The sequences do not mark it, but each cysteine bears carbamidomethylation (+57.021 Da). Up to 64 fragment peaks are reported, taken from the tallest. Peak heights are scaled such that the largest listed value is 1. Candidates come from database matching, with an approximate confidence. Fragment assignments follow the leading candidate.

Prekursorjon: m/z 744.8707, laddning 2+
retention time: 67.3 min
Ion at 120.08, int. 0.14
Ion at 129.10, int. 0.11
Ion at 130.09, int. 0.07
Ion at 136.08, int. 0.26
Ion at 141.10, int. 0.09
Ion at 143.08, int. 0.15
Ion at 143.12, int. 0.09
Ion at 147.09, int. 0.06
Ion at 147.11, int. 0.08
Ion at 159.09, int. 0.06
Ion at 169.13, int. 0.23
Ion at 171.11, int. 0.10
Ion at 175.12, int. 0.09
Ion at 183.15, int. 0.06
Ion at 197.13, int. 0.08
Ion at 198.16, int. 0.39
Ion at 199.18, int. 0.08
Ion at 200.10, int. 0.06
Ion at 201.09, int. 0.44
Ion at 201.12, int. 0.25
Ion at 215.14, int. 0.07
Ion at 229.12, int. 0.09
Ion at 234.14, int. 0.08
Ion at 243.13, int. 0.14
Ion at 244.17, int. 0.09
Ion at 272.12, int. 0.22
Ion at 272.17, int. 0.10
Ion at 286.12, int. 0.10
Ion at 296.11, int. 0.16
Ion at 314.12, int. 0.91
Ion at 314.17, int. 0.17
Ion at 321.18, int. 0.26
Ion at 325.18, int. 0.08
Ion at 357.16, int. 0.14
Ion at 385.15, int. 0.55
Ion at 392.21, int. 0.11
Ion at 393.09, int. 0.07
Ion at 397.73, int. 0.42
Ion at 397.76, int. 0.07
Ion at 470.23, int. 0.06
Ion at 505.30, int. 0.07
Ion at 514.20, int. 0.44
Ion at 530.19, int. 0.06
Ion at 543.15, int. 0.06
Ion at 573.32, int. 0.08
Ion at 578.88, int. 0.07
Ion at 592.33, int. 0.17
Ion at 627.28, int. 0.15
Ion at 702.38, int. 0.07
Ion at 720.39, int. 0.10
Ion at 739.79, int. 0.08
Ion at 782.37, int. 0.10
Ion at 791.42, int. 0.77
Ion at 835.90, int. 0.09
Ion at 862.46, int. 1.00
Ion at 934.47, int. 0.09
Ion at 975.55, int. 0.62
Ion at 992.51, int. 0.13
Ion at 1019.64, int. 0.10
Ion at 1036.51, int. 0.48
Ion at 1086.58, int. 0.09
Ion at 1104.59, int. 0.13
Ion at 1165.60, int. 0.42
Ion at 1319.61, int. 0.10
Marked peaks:
| m/z | ion |
|---|---|
| 147.11 | y_1 |
| 234.14 | y_2 |
| 321.18 | y_3 |
| 392.21 | y_4 |
| 505.30 | y_5 |
| 592.33 | y_6 |
| 720.39 | y_7 |
| 791.42 | y_8 |
| 862.46 | y_9 |
| 975.55 | y_10 |
| 1104.59 | y_11 |
| 314.12 | b_3 |
| 385.15 | b_4 |
| 514.20 | b_5 |
| 627.28 | b_6 |
| 129.10 | y_1-H2O |
| 130.09 | y_1-NH3 |
| 702.38 | y_7-H2O |
| 1086.58 | y_11-H2O |
| 296.11 | b_3-H2O |
| 286.12 | a_3 |
| 357.16 | a_4 |
| 143.08 | internal AA |
| 200.10 | internal AQ |
| 201.09 | internal AE |
| 201.12 | internal SL |
| 215.14 | internal EL-CO |
| 243.13 | internal EL |
| 272.12 | internal AAE |
| 314.17 | internal AEL |
Candidate peptides:
1. [Gln->pyro-Glu]-QMAAELAAQSLASSK, probability 0.99
Mods: cyclisation to pyroglutamate on the N-terminus
Error: -1.4 ppm
Share of listed intensity explained: 63%
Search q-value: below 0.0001
Measured neutral mass: 1487.727 Da
Order not shown by the fragments: Q1-A3

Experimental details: The analysed material came from Schistosoma mansoni. The sample: material: esophageal fragment of adult worm; time: adult, 45 days after mouse infection. enzyme=trypsin. Analysis was carried out on Q Exactive HF.